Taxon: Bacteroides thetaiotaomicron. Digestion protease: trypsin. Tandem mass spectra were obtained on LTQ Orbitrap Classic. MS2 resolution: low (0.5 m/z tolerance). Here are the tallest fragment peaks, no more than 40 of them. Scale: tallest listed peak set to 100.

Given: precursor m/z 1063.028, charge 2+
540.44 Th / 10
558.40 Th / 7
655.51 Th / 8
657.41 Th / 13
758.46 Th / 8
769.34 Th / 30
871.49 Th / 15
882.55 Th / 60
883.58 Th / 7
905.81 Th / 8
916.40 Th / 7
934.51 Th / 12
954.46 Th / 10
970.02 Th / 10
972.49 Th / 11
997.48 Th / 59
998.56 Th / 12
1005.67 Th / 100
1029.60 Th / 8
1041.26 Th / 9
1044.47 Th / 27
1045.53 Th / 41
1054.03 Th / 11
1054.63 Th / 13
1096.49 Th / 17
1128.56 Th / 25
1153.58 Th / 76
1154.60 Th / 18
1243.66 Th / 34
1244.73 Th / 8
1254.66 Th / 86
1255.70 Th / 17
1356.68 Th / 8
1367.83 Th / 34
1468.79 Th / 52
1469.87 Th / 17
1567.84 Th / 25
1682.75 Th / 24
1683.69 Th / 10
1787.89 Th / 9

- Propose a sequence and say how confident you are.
  DAAGKDVTLTGVDINTSEYR
Confidence: confident
Competing matches: nothing close

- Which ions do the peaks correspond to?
  1005.67  y19^2+
1254.66  y11
1153.58  y10
882.55  y7
997.48  y8
1468.79  y13
1367.83  y12
1243.66  b13
769.34  y6
1128.56  b12
1567.84  y14
1682.75  y15
1154.60  y10 M+1
1469.87  y13 M+1
1096.49  y9
1255.70  y11 M+1
871.49  b9
657.41  b7
998.56  y8 M+1
934.51  y17^2+
972.49  b10
1054.03  prec-H2O^2+
970.02  y18^2+
1683.69  y15 M+1
954.46  b10-H2O
1787.89  b18
1244.73  b13 M+1
655.51  y5
1029.60  b11
758.46  b8
1356.68  b14
558.40  b6
883.58  y7 M+1